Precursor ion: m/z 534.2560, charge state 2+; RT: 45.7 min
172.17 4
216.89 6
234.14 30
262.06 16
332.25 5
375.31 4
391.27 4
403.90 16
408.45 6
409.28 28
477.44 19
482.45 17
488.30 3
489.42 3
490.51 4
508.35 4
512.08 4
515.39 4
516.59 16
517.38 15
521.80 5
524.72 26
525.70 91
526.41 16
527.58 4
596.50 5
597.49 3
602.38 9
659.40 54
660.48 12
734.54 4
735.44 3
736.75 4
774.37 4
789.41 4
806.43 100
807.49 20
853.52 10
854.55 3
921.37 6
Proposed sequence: NFFGGHNFK
Probability correct: 99%
Also possible: none close
Cleavages seen: 7 of 8
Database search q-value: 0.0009
Source protein: DNA-binding protein (BatF92_21130, A0A0P0F5E1)
Residues: 37-45
Species: Bacteroides thetaiotaomicron
Marked peaks: y7 at 806.43, precursor-H2O^2 at 525.70, y6 at 659.40, a2 at 234.14, b3 at 409.28, y7+i at 807.49, y8^2 at 477.44, b2 at 262.06, y7^2 at 403.90, y5 at 602.38, y3 at 408.45, b8 at 921.37, y7-NH3 at 789.41, b7 at 774.37

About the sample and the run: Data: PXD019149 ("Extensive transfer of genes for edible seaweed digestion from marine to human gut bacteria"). The sample under study is from Bacteroides thetaiotaomicron. Cells harvested in mid-exponential phase; soluble proteome by sonication, then SDS-PAGE with 10 gel slices and trypsin digestion; nano-UPLC C18 reversed-phase on LTQ-Orbitrap. Conditions of this sample: strain: 3731. Protease used: trypsin. Fragmentation was carried out by CID, with LTQ Orbitrap Classic as the instrument. Fragment m/z values are accurate only to about 0.5.